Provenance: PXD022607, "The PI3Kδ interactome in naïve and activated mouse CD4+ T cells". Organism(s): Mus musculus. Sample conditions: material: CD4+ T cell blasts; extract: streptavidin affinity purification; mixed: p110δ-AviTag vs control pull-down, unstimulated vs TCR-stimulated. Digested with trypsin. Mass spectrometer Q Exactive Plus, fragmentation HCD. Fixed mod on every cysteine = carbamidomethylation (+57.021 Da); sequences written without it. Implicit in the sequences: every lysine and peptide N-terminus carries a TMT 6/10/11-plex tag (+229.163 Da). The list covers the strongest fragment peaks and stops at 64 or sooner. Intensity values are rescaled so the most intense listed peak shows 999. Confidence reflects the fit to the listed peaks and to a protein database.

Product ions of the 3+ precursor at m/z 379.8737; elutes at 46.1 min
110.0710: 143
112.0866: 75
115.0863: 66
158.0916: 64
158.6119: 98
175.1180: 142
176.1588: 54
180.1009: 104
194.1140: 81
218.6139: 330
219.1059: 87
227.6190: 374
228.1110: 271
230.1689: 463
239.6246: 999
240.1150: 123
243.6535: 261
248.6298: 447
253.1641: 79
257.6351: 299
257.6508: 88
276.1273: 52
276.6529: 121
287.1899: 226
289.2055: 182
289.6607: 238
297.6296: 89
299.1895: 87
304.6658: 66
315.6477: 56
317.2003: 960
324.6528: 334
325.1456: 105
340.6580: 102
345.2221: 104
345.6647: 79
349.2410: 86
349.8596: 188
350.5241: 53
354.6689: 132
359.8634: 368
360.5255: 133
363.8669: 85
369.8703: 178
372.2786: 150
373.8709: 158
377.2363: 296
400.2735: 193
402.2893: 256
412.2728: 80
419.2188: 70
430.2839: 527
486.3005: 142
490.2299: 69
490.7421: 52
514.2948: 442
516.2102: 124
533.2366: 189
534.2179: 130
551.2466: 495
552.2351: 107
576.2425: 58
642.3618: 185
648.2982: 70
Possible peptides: no peptide assigned